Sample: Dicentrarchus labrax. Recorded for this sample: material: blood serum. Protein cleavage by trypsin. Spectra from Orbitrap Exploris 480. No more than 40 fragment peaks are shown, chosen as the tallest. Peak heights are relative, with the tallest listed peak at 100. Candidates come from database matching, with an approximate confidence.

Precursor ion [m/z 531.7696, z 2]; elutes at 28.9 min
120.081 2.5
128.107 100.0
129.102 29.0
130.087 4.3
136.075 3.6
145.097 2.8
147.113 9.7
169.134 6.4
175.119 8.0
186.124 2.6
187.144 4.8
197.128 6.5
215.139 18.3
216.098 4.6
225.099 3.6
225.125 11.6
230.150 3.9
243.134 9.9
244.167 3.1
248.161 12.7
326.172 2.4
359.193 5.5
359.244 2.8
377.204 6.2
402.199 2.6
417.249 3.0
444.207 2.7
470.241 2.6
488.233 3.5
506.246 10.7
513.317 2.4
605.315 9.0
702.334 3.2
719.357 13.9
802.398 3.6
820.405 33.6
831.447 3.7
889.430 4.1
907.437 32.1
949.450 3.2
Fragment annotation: {"128.11": "a1+", "820.41": "y7+", "907.44": "y8+", "129.10": "y1-H2O+", "215.14": "a2+", "719.36": "y6+", "248.16": "y2+", "225.13": "b2-H2O+", "506.25": "y4+", "243.13": "b2+", "147.11": "y1+", "605.32": "y5+", "377.20": "y3+", "359.19": "y3-H2O+", "216.10": "int TN", "130.09": "y1-NH3+", "889.43": "y8-H2O+", "230.15": "y2-H2O+", "802.40": "y7-H2O+", "488.23": "y4-H2O+", "702.33": "y6-NH3+", "444.21": "int TNVE", "402.20": "int STNV", "326.17": "b3-H2O+"}
Interpretation: [+42.0106]-ISTNVEETK
Conf.: fairly confident
Lower-ranked matches: none
Modifications: acetylation on the N-terminus; Intensity explained: 85%; Bond coverage: 8 of 8; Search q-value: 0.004; From protein: Apolipoprotein A-I (LOC127362115, A0A8P4GDQ8); Protein positions: 172-180; Stretches of unproven order: none